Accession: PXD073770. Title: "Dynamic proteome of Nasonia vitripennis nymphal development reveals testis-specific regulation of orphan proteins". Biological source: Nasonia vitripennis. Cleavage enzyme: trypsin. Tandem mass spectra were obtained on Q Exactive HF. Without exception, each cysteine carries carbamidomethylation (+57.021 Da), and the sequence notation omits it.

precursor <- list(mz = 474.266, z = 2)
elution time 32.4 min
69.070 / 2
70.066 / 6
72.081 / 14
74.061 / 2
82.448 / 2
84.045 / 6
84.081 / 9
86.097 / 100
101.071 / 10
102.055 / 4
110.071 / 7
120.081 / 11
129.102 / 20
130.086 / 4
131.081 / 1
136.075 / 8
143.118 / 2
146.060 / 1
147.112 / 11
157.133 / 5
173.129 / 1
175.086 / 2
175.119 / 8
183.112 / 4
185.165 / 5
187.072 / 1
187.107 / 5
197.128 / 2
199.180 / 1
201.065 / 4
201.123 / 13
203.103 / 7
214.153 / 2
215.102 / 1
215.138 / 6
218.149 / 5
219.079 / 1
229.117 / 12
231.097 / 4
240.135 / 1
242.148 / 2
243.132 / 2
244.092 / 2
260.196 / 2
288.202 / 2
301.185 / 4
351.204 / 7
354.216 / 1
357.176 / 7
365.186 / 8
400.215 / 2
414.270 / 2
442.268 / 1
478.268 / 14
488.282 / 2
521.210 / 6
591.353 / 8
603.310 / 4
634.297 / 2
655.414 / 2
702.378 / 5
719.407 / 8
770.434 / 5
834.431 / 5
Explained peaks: y1 147.112, y2 218.149, y3 365.186, y4 478.268, y5 591.353, y6 719.407, y7 834.431, b2 229.117, b3 357.176, y1-H2O 129.102, y1-NH3 130.086, y3-CH4SO 301.185, y4-CH4SO 414.270, y6-CH4SO 655.414, y6-NH3 702.378, y7-CH4SO 770.434, a2 201.123, QI-CO internal 214.153, M(+15.99)A internal 219.079, QI internal 242.148, DQ internal 244.092, immonium Q-NH3 84.045, immonium K-NH3 84.081, immonium L/I 86.097, immonium Q 101.071
First choice: IDQIIM(+15.99)AK, high, 99%
Mods: oxidation on M6 | Chemical formula: C41H74N10O13S | Monoisotopic mass: 946.5158 Da | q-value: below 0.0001 | From protein: T-complex protein 1 subunit theta (100116313, A0A7M7J578) | Protein positions: 527-534 | Taxon: Nasonia vitripennis